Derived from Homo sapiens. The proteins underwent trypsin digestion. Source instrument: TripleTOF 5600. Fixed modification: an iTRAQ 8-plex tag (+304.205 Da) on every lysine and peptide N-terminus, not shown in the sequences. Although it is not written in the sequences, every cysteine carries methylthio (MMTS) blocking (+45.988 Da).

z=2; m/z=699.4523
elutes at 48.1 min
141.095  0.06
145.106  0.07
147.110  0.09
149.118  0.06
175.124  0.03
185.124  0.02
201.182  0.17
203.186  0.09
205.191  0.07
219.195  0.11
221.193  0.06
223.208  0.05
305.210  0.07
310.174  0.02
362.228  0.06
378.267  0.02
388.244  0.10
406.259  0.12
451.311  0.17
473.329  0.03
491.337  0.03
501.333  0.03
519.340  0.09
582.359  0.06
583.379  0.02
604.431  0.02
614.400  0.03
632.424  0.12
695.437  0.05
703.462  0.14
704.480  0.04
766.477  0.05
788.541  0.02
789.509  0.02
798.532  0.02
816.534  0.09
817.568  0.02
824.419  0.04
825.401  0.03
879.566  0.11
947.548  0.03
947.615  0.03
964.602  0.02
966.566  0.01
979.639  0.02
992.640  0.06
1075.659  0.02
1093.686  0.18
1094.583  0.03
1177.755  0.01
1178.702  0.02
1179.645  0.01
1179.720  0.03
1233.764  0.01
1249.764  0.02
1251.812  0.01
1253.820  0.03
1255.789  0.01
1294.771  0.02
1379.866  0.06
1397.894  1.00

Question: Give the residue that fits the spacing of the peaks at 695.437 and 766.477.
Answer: The step is 71.040; alanine (A) has residue mass 71.037 and matches it.

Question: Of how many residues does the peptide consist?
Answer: Residues: 7.

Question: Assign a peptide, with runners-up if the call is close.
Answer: TILALMK, confident

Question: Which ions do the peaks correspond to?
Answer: precursor 1397.894, y(1) 451.311, b(4) 703.462, b(1) 406.259, b(3) 632.424, y(5) 879.566, b(5) 816.534, b(2) 519.340, intact tag 305.210, y(2) 582.359, y(6) 992.640, y(4) 766.477, y(3) 695.437, b(2)-H2O 501.333, a(2) 491.337, a(3) 604.431, a(1) 378.267, b(5)-H2O 798.532

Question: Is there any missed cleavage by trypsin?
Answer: None.

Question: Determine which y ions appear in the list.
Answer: y1, y2, y3, y4, y5 and y6.

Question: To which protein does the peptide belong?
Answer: Annexin A11 (ANXA11, P50995), residues 265 to 271.